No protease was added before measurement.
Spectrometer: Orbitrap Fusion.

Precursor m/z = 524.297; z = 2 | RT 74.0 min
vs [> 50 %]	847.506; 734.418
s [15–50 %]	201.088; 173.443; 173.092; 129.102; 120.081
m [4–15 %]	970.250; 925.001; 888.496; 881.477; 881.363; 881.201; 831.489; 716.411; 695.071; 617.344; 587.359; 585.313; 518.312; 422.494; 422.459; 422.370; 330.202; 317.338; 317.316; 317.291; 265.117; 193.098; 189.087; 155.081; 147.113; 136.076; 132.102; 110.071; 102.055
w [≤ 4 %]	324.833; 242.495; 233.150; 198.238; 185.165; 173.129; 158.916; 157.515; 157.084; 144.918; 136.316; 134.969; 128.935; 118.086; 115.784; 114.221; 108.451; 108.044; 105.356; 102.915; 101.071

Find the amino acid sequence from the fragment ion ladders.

Charge 2+ and m/z 524.297 put the neutral mass of the precursor at 1046.579 Da.

The y-ion series, read from the C-terminus, with a start of 19.018 (water plus a proton):
y1 132.102: +113.084 = L/I
y2 233.150: +101.048 = T
y3 330.202: +97.052 = P
y5 587.359: +257.157 = a gap, perhaps E + K, or R + T
y6 734.418: +147.059 = F
y7 847.506: +113.088 = L/I
From the last y ion to the intact peptide (MH+): 200.08 = a gap, perhaps A + E, or C + P

From a start of one proton (1.007), the b ions read from the N-terminal end:
b2 201.088: +200.081 = a gap, perhaps A + E, or C + P
b? 617.344: +416.256 = a gap of unknown composition

Across the two ladders, b 617.344 to the complement of y 587.359: 156.11 = R
Across the two ladders, b 617.344 to the complement of y 330.202: 101.05 = T

Result: [gap 200.081]LFRTPTL, incomplete where a mass is shown. L = Leu or Ile.

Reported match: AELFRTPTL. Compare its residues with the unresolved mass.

200.081 = AE (calculated 200.080)
Peptide mass: 1046.576 Da (calculated).

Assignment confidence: very strong, 99%
Annotated peaks: 132.102 (y1+ +L); 233.150 (y2+ +T); 330.202 (y3+ +P); 587.359 (y5+ +RT); 734.418 (y6+ +F); 847.506 (y7+ +L); 201.088 (b2+ +AE); 617.344 (b5+ +LFR); 716.411 (y6-H2O+); 173.092 (a2+); 518.312 (int LFRT); 102.055 (imm(E)); 120.081 (imm(F))